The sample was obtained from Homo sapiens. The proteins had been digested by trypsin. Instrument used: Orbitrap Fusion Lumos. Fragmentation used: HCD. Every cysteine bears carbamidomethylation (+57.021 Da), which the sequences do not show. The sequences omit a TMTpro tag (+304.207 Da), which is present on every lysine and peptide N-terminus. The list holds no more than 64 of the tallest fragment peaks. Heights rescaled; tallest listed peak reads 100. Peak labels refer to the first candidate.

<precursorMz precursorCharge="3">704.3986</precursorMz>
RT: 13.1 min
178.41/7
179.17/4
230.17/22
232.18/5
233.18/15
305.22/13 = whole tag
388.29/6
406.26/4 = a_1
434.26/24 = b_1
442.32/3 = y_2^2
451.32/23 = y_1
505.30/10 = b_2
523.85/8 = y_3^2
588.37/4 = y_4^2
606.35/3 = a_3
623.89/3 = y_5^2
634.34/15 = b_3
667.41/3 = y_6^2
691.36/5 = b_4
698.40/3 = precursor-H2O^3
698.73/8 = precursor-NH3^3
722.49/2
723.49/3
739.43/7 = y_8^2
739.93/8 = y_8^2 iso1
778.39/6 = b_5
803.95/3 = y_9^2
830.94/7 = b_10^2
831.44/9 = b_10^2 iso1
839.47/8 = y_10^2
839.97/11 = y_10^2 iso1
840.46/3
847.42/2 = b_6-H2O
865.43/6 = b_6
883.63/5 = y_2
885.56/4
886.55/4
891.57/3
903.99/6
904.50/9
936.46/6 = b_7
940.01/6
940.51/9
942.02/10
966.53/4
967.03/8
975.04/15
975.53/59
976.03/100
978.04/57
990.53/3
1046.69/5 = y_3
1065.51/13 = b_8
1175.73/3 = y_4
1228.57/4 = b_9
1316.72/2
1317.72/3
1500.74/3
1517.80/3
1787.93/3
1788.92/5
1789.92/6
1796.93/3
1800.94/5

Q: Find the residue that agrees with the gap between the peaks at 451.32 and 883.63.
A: The distance between the peaks is 432.31, which fits the residue mass of lysine (K) with a TMTpro tag, 432.30.

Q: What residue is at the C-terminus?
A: K, that is, lysine.

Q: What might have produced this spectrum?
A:
1. EAEGSSAEYKK (0.99)

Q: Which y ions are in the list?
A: y1, y2, y3, y4, y5, y6, y8, y9 and y10.

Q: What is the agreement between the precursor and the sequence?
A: The calculated m/z comes out at 704.3982, for an error of +0.6 ppm.